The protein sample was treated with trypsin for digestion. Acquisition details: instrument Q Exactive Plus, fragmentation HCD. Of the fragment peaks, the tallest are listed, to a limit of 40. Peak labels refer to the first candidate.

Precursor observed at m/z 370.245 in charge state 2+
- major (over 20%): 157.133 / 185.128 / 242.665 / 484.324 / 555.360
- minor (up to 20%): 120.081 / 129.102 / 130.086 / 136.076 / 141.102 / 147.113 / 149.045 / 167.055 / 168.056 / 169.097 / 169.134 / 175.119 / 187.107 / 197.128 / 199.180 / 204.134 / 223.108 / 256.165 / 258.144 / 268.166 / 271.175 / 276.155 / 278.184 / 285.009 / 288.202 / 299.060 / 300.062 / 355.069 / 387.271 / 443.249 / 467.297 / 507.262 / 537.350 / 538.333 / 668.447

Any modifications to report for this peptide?
No modification to report.

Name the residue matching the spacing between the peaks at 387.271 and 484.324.
Spacing 97.053 -> proline (P), residue mass 97.053.

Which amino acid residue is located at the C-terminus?
R = arginine.

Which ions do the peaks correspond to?
  157.133 a2
  555.360 y5
  484.324 y4
  185.128 b2
  242.665 y4²⁺
  175.119 y1
  387.271 y3
  288.202 y2
  141.102 AP-CO internal
  278.184 y5²⁺
  197.128 PV internal
  169.097 AP internal
  538.333 y5-NH3
  271.175 y2-NH3
  256.165 b3
  169.134 PV-CO internal
  467.297 y4-NH3
  268.166 APV internal
  668.447 y6

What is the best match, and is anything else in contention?
  AIAPVIR | 99%

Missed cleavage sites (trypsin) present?
No site was missed.

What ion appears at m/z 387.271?
The annotation at m/z 387.271 is y3, which stands for the last 3 residues (VIR), charge 1+.

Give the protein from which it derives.
Thioredoxin domain-containing protein (Mp_5g24280, A0AAF6BLS0), residues 149 to 155 (shared; other genes: 1).